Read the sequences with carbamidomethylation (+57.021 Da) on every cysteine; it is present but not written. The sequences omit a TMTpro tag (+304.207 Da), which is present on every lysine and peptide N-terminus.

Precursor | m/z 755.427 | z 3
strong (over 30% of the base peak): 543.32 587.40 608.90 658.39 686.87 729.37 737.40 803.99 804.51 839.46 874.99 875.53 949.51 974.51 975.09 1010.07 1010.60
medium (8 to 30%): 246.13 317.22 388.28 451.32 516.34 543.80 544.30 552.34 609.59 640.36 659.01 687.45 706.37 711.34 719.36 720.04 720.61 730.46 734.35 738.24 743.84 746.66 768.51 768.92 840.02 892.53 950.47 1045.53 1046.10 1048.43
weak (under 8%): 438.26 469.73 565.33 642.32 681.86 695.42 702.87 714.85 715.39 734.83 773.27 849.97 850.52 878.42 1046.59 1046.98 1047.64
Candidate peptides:
  PAAPLTTFLVGYAAAQAAAR, 0.99
Mods: only the fixed ones | Monoisotopic mass: 2263.2649 Da | Matched intensity: 49% | Bonds covered: 10 of 19 | Protein: Molybdopterin-guanine dinucleotide biosynthesis protein MobA (KY5_4123, A0A291QBQ7) | Location: 242-261 | Neutral mass: 2263.259 Da
Peaks accounted for:
246.13  y2
317.22  y3
388.28  y4
516.34  y5
587.40  y6
640.36  y7-18
658.39  y7
686.87  b11(2+)
711.34  y8-18
729.37  y8
730.46  y8 isotope
768.51  b12(2+)
803.99  b13(2+)
839.46  b14(2+)
874.99  b15(2+)
892.53  y9
949.51  y10
950.47  y10 isotope
974.51  b17(2+)
1010.07  b18(2+)
1045.53  b19(2+)

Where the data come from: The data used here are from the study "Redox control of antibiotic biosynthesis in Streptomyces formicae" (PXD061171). Sample: Streptomyces formicae. Experimental condition: material: whole-cell biomass; medium: SFM agar; time: 5 days growth. The enzyme used for digestion was trypsin. Instrument: Orbitrap Eclipse, CID. Low-resolution MS/MS; allow 0.5 m/z on fragment masses.